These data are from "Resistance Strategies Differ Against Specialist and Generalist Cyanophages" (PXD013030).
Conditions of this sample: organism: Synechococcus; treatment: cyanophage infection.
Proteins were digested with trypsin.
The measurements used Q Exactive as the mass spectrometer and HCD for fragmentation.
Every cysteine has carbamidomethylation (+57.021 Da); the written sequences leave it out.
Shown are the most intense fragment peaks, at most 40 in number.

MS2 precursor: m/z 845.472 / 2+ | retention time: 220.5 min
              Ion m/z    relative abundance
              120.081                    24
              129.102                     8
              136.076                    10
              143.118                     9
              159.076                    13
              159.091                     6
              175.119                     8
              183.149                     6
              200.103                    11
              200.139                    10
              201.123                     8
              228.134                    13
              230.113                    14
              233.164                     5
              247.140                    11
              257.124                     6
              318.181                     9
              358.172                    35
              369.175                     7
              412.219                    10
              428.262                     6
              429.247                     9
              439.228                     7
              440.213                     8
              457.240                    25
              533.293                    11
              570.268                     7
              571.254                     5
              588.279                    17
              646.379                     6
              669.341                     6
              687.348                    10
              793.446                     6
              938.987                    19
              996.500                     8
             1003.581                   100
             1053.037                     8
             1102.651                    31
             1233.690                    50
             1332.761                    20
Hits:
1) TGAQVMVPLFLSIGEK	0.75
2) TGAQVMVPLFISIGEK	0.15
Labelled peaks for the leading candidate: 533.293 is y5 | 646.379 is y6 | 793.446 is y7 | 1003.581 is y9 | 1102.651 is y10 | 1233.690 is y11 | 1332.761 is y12 | 159.076 is b2 | 230.113 is b3 | 358.172 is b4 | 457.240 is b5 | 588.279 is b6 | 687.348 is b7 | 129.102 is y1-H2O | 439.228 is b5-H2O | 440.213 is b5-NH3 | 570.268 is b6-H2O | 571.254 is b6-NH3 | 669.341 is b7-H2O | 429.247 is a5 | 200.103 is internal AQ | 200.139 is internal QV-CO | 201.123 is internal LS | 228.134 is internal QV | 257.124 is internal GAQ | 120.081 is immonium F